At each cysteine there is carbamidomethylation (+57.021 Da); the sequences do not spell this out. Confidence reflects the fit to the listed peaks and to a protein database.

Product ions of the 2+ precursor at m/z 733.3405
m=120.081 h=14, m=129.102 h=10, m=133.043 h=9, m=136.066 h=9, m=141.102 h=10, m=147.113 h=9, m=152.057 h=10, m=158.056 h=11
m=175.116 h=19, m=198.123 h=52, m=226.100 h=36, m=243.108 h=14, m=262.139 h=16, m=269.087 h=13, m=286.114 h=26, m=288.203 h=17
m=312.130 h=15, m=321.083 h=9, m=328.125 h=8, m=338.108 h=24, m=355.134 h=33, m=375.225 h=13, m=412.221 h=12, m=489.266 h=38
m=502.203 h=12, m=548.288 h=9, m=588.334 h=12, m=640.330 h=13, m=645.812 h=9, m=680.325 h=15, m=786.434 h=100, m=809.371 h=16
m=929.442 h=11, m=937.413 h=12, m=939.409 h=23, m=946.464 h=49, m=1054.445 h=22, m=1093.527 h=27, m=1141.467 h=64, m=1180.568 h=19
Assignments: y7 = 786.434; y8 = 946.464; y4 = 489.266; b3-H2O = 355.134; y9 = 1093.527; b2 = 286.114; y10 = 1180.568; y2 = 262.139; immonium F = 120.081; internal-PTVNLD = 640.330; b2-NH3 = 269.087; y3 = 375.225; y5 = 588.334; internal-PTVN = 412.221; b4-H2O = 502.203; y8-NH3 = 929.442; b1 = 158.056; y1-H2O = 129.102; immonium C(cam) = 133.043; y11-H2O^2 = 645.812; y1 = 147.113
Proposed peptides:
1. [Carbamyl]-NQSFCPTVNLDK (prob. 90%)
Chemical formula: C61H96N18O22S | Calculated mass: 1464.6667 Da | Mass error: -0.2 ppm | Intensity explained: 54% | Cleavages seen: 10 of 11 | Organism: Homo sapiens | Observed mass: 1464.666 Da | Order not fixed by the main ion series: P6-T7

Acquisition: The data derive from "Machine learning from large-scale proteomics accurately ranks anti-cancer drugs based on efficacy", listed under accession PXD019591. This sample is of Homo sapiens origin. The sample was digested using trypsin. The instrument used was Q Exactive Plus.